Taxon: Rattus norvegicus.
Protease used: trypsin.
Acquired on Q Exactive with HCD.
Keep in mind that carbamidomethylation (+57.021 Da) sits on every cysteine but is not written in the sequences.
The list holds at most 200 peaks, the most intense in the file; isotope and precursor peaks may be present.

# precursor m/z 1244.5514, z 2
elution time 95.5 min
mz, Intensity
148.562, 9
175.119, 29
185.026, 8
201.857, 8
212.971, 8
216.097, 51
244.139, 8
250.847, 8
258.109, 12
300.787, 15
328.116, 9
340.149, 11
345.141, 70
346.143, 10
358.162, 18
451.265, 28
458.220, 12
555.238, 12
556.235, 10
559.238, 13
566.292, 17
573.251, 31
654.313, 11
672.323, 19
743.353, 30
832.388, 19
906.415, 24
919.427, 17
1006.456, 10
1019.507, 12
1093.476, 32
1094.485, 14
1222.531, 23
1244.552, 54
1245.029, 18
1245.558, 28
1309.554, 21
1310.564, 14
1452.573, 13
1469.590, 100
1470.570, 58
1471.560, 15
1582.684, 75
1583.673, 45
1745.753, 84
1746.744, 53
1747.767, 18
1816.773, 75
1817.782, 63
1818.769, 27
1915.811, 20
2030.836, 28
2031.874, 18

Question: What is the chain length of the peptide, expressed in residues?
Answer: Residue count: 21.

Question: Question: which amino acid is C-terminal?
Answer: The residue is arginine (R).

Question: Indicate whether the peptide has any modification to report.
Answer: No.

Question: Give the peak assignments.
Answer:
mz,ion
175.119,y1
451.265,y3
566.292,y4
832.388,y6
919.427,y7
1006.456,y8
1093.476,y9
1222.531,y10
1309.554,y11
1469.590,y12
1582.684,y13
1745.753,y14
1816.773,y15
1915.811,y16
2030.836,y17
216.097,b2
345.141,b3
458.220,b4
573.251,b5
672.323,b6
743.353,b7
906.415,b8
1019.507,b9
1452.573,y12-NH3
328.116,b3-NH3
555.238,b5-H2O
654.313,b6-H2O
1244.552,precursor++
258.109,internal QE
340.149,internal EID-H2O
358.162,internal EID
346.143,b3 isotope
1094.485,y9 isotope
1310.564,y11 isotope
1746.744,y14 isotope
1817.782,y15 isotope

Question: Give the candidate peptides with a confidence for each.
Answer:
#1 SQEIDVAYICSESSSHEDYIR 0.99